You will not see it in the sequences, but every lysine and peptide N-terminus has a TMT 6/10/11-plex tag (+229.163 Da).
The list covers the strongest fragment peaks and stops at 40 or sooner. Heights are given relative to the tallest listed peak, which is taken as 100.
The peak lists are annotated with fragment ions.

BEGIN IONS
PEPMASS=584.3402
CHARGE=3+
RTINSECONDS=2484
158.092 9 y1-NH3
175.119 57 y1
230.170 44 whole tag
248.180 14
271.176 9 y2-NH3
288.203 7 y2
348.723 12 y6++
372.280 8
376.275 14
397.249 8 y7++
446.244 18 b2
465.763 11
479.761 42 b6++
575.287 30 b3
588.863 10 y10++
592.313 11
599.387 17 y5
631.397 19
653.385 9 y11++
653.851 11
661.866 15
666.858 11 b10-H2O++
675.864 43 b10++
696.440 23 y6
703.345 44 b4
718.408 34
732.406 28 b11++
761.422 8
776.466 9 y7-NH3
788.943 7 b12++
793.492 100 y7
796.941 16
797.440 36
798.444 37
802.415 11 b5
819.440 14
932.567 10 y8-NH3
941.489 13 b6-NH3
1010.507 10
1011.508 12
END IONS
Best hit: SEEQVRPPPTIIR - very high
PTMs: only the fixed ones; Elemental formula: C74[13C]4H132N21[15N]O23; Calculated monoisotopic mass: 1749.9940 Da; Source protein: CAP, isoform AC (CAP, A0A6M3QH40); Neutral mass: 1749.999 Da; Order taken from the database: S1-E2, P9-T10

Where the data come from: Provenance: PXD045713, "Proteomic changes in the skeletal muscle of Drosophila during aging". The sample is from Drosophila melanogaster. Conditions of this sample: run type: fraction series; strain: w1118; material: thorax (skeletal muscle), male; mixed conditions: age 1 week and 8 weeks; fraction: 6. Digestion enzyme: trypsin. MS instrument: Orbitrap Fusion | fragmentation: HCD.